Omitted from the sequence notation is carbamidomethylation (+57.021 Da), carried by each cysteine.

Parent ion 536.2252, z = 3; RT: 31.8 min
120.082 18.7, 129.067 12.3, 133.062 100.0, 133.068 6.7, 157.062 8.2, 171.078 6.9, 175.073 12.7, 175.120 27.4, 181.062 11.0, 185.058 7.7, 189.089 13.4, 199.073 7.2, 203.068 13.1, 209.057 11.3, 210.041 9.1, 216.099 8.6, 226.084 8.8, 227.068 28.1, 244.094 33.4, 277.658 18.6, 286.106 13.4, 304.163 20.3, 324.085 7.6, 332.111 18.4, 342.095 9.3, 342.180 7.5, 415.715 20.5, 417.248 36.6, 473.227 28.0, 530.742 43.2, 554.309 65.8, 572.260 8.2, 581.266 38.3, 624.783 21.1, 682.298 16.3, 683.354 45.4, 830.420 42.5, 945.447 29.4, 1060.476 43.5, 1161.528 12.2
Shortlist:
1. DQDSTDDFEHLER 99%
Modifications: none | Calculated monoisotopic mass: 1605.6543 Da | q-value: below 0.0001 | Protein match: Reticulon-like protein (LOC113497813, A0A7E5VYE6) | Protein's organism: Trichoplusia ni | Measured neutral mass: 1605.654 Da
Matched peaks: 120.082 immonium F, 171.078 internal ST-H2O, 175.073 internal DS-CO, 175.120 y1, 185.058 internal DS-H2O, 189.089 internal ST, 203.068 internal DS, 216.099 a2, 226.084 b2-H2O, 227.068 b2-NH3, 244.094 b2, 277.658 y4 2+, 304.163 y2, 332.111 internal TDD, 342.095 b3-NH3, 342.180 y5 2+, 415.715 y6 2+, 417.248 y3, 473.227 y7 2+, 530.742 y8 2+, 554.309 y4, 572.260 y9-H2O 2+, 581.266 y9 2+, 624.783 y10 2+, 682.298 y11 2+, 683.354 y5, 830.420 y6, 945.447 y7, 1060.476 y8, 1161.528 y9

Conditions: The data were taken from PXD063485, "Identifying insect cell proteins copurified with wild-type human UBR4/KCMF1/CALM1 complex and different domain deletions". Species of origin: Trichoplusia ni. Sample details: strain: High Five cells; material: purified recombinant human UBR4/KCMF1/CALM1 complex with copurified insect proteins; extract: HisTrap affinity and size-exclusion purification. Digestion was done with trypsin. Instrument = Orbitrap Exploris 480; fragmentation = HCD.